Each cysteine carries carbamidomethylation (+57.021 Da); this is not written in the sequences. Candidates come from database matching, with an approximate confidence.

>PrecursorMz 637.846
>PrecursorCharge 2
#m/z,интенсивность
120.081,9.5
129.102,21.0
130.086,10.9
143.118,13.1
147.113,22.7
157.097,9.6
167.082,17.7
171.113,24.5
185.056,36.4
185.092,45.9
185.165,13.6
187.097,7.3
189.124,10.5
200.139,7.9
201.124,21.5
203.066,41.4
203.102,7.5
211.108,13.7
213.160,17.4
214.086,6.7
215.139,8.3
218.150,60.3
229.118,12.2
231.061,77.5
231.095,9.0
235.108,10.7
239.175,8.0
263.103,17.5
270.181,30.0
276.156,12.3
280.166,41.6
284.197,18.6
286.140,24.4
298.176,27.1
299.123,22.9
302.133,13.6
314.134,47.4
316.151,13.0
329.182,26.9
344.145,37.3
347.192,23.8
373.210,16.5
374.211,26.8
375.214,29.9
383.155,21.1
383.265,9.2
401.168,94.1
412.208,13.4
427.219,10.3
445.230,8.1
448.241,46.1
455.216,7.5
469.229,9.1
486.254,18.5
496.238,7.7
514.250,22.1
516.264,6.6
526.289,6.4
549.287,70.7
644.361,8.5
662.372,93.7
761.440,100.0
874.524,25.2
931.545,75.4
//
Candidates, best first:
  DDLGLVLTTEAK	0.99
Formula: C55H95N13O21
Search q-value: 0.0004
Neutral mass: 1273.677 Da
Peaks accounted for: y1 +K 147.113; y2 +A 218.150; y3 +E 347.192; y4 +T 448.241; y5 +T 549.287; y6 +L 662.372; y7 +V 761.440; y8 +L 874.524; y9 +G 931.545; b2 +DD 231.061; b3 +L 344.145; b4 +G 401.168; b5 +L 514.250; y1-H2O 129.102; y1-NH3 130.086; y2-H2O 200.139; y2-NH3 201.124; y3-H2O 329.182; y6-H2O 644.361; b4-H2O 383.155; b5-H2O 496.238; a2 203.066; a3 316.151; a5 486.254; int LG-CO 143.118; int LG 171.113; int TT-H2O 185.092; int LV-CO 185.165; int TT 203.102; int LV 213.160; int LT 215.139; int DL 229.118; int GLV 270.181; int LGL 284.197; int DLG 286.140; int TEA 302.133; int LGLV 383.265; int LTTE 445.230

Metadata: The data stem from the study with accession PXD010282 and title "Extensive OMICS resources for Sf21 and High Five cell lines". The study covers Spodoptera frugiperda and Trichoplusia ni. Sample details: strain: Sf21; material: cells; extract: tryptic peptides, high pH reversed-phase prefractionated; method: MaxQuant Andromeda peak list, HCD FTMS. Cleaved with trypsin. Peaks come from MaxQuant's processed lists, in which most multiply charged fragments are given as 1+.